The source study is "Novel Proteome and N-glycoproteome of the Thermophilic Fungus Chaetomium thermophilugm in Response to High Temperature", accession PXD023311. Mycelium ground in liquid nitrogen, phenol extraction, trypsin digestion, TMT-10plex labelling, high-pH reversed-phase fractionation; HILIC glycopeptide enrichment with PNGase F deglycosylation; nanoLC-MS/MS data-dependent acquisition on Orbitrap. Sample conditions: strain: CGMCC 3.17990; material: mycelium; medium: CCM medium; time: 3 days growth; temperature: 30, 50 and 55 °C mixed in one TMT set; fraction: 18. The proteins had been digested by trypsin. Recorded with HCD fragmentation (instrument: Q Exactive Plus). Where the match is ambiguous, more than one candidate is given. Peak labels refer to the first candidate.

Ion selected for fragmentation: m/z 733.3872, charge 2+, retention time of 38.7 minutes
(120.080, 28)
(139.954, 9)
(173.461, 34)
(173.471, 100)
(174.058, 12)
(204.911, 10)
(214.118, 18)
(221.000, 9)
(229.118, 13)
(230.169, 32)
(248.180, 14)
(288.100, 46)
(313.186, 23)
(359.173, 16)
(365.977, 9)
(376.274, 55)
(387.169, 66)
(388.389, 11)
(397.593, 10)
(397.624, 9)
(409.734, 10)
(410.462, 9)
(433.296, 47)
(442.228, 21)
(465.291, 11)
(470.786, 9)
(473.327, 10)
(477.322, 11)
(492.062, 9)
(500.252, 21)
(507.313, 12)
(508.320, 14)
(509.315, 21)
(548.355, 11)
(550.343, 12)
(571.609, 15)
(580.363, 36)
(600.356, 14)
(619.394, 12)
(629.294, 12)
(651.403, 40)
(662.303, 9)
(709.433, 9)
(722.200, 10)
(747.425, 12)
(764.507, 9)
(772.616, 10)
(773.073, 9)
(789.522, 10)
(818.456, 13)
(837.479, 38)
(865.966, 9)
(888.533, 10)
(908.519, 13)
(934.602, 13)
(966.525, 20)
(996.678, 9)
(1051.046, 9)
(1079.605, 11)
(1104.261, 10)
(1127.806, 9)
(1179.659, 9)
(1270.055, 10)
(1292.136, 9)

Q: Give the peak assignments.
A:
376.27,y1
433.30,y2
580.36,y3
651.40,y4
837.48,y5
966.53,y6
1079.61,y7
174.06,b1
288.10,b2
387.17,b3
500.25,b4
629.29,b5
359.17,a3
120.08,F immonium
230.17,whole tag

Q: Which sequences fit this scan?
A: [+42.0106]-MNVLEWAFGK[+229.1629], probability 0.99

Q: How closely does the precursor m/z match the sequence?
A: Calculation gives m/z 733.3892, hence an error of -2.7 ppm.

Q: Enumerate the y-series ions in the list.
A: y1, y2, y3, y4, y5, y6 and y7.